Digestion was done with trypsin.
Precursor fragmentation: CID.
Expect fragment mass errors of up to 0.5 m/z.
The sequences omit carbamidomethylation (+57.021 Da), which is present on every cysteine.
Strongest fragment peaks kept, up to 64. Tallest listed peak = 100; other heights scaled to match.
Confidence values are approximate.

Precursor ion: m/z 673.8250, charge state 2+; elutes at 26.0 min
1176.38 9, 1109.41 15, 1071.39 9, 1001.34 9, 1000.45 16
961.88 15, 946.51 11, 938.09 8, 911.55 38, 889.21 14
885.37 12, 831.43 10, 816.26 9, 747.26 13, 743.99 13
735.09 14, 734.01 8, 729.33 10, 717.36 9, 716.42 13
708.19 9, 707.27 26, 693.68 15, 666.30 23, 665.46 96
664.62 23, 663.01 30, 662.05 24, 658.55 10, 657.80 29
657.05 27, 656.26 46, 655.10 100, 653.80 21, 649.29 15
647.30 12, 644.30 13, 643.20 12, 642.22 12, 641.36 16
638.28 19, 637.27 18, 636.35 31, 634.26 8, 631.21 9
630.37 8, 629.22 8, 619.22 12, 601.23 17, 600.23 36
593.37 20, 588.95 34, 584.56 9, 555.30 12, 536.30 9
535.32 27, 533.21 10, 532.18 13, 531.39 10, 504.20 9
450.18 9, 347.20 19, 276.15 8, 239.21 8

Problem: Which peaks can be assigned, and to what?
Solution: y2 (276.15), y3 (347.20), y5 (531.39), y7 (716.42), y8 (831.43), y11 (1176.38), y11++ (588.95), y12++ (638.28), b6 (631.21), b8 (816.26), b10 (1000.45), b11 (1071.39), y6-H2O (641.36), b10 isotope (1001.34)

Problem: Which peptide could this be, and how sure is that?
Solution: AVSEEDGQALAEK - confident, 99%